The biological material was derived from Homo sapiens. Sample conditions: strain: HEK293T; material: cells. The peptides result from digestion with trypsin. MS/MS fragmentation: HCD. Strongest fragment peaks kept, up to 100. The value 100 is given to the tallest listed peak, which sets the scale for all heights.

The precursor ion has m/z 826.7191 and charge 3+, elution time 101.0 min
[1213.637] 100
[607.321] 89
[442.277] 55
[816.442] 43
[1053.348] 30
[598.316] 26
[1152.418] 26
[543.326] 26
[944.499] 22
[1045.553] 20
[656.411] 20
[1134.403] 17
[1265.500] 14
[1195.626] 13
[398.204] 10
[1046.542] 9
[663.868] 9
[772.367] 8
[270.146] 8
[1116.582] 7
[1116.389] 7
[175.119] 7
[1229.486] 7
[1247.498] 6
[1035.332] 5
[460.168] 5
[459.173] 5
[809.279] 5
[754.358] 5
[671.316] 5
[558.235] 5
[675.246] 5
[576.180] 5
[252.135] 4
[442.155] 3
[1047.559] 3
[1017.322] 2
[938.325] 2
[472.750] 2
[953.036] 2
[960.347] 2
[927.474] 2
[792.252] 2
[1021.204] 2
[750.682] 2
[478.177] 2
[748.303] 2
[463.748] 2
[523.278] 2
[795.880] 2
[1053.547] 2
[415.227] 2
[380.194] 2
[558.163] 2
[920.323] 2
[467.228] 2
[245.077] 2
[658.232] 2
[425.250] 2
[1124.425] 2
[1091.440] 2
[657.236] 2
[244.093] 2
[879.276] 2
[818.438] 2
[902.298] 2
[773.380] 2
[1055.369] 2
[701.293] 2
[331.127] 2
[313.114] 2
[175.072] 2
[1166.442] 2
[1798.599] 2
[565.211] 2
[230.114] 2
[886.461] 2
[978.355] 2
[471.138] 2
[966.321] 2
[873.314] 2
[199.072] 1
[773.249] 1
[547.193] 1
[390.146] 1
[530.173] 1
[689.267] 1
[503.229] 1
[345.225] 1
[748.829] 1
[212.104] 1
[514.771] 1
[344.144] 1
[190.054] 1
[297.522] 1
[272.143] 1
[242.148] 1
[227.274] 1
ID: SSSSESEDEDVIPATQC(+57.02)LTPGIR
Probability: 99%
Error: +5.1 ppm; Explained intensity: 83%; Species: Homo sapiens; Stretches of unproven order: S3-E5, E7-D8, G21-I22
Peak annotations:
* 175.12 = y1
* 345.23 = y3
* 442.28 = y4
* 543.33 = y5
* 656.41 = y6
* 816.44 = y7
* 944.50 = y8
* 472.75 = y8^2
* 1045.55 = y9
* 523.28 = y9^2
* 1116.58 = y10
* 1213.64 = y11
* 607.32 = y11^2
* 663.87 = y12^2
* 175.07 = b2
* 478.18 = b5
* 565.21 = b6
* 809.28 = b8
* 938.33 = b9
* 1053.35 = b10
* 1152.42 = b11
* 1265.50 = b12
* 425.25 = y4-NH3
* 927.47 = y8-NH3
* 463.75 = y8-H2O^2
* 1195.63 = y11-H2O
* 598.32 = y11-H2O^2
* 244.09 = b3-H2O
* 331.13 = b4-H2O
* 460.17 = b5-H2O
* 1035.33 = b10-H2O
* 1134.40 = b11-H2O
* 1247.50 = b12-H2O
* 1124.43 = a11
* 212.10 = internal TQ-H2O
* 230.11 = internal TQ
* 245.08 = internal ED
* 252.14 = internal PAT-H2O
* 270.15 = internal PAT
* 344.14 = internal EDV
* 390.15 = internal TQC(+57.02)
* 398.20 = internal PATQ
* 459.17 = internal DEDV
* 503.23 = internal TQC(+57.02)L
* 558.24 = internal PATQC(+57.02)
* 671.32 = internal PATQC(+57.02)L